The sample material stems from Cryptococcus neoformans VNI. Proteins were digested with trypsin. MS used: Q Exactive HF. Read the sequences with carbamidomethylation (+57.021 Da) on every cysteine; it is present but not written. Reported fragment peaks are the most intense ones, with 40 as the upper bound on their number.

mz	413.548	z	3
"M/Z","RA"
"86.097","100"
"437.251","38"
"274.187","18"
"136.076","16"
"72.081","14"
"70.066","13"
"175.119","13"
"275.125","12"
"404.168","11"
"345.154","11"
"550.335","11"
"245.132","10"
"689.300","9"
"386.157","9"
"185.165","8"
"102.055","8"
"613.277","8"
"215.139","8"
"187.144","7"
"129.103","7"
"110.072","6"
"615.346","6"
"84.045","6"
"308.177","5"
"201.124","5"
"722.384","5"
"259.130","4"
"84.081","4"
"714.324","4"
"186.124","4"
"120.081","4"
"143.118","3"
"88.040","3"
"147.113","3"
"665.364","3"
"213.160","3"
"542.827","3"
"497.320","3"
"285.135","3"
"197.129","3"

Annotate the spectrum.
y1 at 175.119, y2 at 274.187, y3 at 437.251, y4 at 550.335, y5 at 665.364, y6 at 722.384, b2 at 275.125, b3 at 404.168, b4 2+ at 259.130, b6 at 689.300, b6 2+ at 345.154, b3-H2O at 386.157, immonium V at 72.081, immonium E-H2O at 84.045, immonium L/I at 86.097, immonium D at 88.040, immonium E at 102.055, immonium H at 110.072, immonium Y at 136.076

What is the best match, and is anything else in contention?
* HHELGDLYVR [99%]

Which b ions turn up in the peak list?
b2, b3, b4 and b6.